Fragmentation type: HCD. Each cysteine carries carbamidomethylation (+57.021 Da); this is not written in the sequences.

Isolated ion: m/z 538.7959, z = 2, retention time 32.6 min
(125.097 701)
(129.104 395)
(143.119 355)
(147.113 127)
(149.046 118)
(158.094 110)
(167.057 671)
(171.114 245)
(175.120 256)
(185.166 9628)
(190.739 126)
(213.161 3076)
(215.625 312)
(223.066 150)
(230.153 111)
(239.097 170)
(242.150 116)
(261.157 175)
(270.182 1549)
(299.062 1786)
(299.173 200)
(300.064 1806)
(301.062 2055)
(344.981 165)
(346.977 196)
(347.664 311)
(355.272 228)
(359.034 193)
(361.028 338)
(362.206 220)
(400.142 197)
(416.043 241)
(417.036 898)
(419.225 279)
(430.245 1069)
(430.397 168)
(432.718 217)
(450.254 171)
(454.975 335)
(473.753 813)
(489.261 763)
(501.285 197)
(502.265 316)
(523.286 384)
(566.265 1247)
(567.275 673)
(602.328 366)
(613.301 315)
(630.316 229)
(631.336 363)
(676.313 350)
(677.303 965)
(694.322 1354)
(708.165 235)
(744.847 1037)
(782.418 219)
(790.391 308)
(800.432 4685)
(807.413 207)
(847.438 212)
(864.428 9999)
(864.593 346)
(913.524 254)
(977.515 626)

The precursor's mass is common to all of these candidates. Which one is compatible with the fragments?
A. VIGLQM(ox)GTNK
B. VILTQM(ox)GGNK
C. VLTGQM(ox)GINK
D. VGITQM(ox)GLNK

A (VIGLQM(ox)GTNK). Matched b and y ions per candidate: 14 for A, 7 for B, 7 for C and 6 for D.

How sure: 99%
Fragment ions: 129.104 [y1-H2O+], 143.119 [int IG-CO], 147.113 [y1+], 171.114 [int IG], 185.166 [a2+], 213.161 [b2+], 242.150 [int LQ], 261.157 [y2+], 270.182 [b3+], 299.173 [int GLQ], 347.664 [y6++], 362.206 [y3+], 419.225 [y4+], 432.718 [y8++], 489.261 [y9++], 502.265 [y5-CH4SO+], 566.265 [y5+], 676.313 [y6-H2O+], 694.322 [y6+], 800.432 [y8-CH4SO+], 807.413 [y7+], 864.428 [y8+], 977.515 [y9+]